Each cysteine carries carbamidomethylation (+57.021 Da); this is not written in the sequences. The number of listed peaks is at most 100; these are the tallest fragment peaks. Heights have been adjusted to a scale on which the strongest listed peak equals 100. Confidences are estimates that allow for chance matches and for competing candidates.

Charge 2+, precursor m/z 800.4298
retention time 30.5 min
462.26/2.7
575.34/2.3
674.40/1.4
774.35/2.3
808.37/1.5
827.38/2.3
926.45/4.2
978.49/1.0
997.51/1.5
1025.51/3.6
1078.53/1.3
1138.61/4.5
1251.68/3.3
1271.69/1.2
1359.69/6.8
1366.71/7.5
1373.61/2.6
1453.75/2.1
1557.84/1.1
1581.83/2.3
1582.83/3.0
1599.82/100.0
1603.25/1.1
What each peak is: y4+ 462.26 | y5+ 575.34 | y6+ 674.40 | b7+ 827.38 | b8+ 926.45 | b9+ 1025.51 | b10+ 1138.61 | b11+ 1251.68 | y11+ 1271.69 | b12+ 1366.71 | b13+ 1453.75
Likeliest peptide: RGDSPWQVVLLDSK, 99%
Error: +2.1 ppm
Explained intensity: 22%
Protein match: Vitamin K-dependent protein C (PROC, P04070)
Position in protein: 220-233
Order taken from the database: R1-D3, S4-Q7

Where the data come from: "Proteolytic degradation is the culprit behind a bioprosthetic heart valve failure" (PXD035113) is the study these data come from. Sampled organism(s): Homo sapiens. Cleavage enzyme: trypsin. MS used: maXis.